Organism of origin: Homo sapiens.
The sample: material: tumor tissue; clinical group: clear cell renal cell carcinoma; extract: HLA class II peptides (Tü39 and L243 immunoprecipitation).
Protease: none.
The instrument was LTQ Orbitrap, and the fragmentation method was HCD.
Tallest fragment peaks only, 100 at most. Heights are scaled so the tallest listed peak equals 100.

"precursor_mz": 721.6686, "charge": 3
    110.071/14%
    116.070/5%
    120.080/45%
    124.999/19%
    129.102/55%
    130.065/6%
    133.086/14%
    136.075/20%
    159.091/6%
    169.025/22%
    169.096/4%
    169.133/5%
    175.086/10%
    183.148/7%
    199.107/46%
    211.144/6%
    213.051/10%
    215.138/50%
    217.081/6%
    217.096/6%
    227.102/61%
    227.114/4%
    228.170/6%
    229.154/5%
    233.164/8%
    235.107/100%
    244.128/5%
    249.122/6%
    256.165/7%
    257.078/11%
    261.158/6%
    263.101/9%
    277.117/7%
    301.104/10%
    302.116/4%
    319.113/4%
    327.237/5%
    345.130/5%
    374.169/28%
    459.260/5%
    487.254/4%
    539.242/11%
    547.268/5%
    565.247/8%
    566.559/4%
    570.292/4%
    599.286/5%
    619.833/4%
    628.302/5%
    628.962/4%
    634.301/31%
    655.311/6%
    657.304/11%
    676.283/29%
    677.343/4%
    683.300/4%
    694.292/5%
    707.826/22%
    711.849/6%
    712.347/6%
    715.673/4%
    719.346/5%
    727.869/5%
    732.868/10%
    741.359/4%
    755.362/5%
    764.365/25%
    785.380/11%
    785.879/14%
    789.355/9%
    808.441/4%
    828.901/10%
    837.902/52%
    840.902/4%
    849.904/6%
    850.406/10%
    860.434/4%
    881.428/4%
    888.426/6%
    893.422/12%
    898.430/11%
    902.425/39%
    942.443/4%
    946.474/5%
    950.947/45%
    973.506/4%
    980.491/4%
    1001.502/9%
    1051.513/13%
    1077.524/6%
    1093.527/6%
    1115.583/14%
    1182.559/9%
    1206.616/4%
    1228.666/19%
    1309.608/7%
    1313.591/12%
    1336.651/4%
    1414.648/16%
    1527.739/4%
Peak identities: 565.247 y5, 980.491 y8 +RKM, 1051.513 y9 +A, 1182.559 y10 +M, 1313.591 y11 +M, 657.304 y11^2, 1414.648 y12 +T, 707.826 y12^2, 1527.739 y13 +L, 764.365 y13^2, 837.902 y14^2 +F, 902.425 y15^2 +E, 950.947 y16^2 +P, 634.301 y16^3, 263.101 b2 +DF, 850.406 b7, 755.362 y13-18^2, 828.901 y14-18^2, 893.422 y15-18^2, 942.443 y16-17^2, 235.107 a2, 715.673 p-18^3, 374.169 int. FPE, 487.254 int. PEFL, 719.346 int. PEFLTM, 120.080 F immonium
Call: DFPEFLTMMARKMKDTDS
Certainty: 99%
Also possible: none close
Precursor mass error: -0.3 ppm
Organism: Homo sapiens
Observed mass: 2161.984 Da